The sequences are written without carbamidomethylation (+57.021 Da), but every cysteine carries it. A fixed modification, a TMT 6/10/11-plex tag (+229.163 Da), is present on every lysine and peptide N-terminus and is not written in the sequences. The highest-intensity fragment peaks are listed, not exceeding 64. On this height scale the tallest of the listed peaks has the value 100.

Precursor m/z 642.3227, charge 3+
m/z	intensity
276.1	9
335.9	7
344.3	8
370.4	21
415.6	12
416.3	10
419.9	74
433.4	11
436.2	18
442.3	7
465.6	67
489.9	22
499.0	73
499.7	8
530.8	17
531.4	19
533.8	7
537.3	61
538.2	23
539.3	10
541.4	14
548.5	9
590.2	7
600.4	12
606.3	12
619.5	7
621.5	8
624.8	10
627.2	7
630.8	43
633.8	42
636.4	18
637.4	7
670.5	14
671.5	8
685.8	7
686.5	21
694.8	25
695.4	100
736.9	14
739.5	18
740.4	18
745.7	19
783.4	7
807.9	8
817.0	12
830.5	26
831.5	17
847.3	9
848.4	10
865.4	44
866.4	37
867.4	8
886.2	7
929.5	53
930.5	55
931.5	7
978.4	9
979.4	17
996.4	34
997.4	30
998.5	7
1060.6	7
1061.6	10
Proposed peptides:
- LVVECVMNN[Deamidated]VTCTR - likely
- LVVECVMN[Deamidated]NVTCTR - long shot
The fragments leave the site open.
Source protein: Fatty acid-binding protein 5 (FABP5, Q01469); Protein positions: 116-129; Measured neutral mass: 1923.946 Da
Annotated peaks for the first candidate:
y2 276.1
y3 436.2
y4 537.3
y7 865.4
y7^2 433.4
y8 996.4
y8^2 499.0
y9^2 548.5
b2 442.3
b3 541.4
b4 670.5
b5 830.5
b6 929.5
b7 1060.6
b7^2 530.8
b10^2 694.8
y7-H2O 847.3
y7-NH3 848.4
y8-H2O 978.4
y8-NH3 979.4
b10-H2O^2 685.8
y4 M+1 538.2
b5 M+1 831.5

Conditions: Material from Homo sapiens was analysed. Experimental condition: run type: fraction series; strain: Jurkat; material: cells; health: T-cell acute lymphoblastic leukemia cell line; time: 4 hours; tmt channels: vehicle (DMSO) x3, ALV1 1 µM, ALV2 1 µM; fraction: 3. The peptides come from proteins digested with trypsin. Tandem mass spectra were obtained on Orbitrap Fusion Lumos by means of CID fragmentation. Fragment tolerance: 0.5 m/z.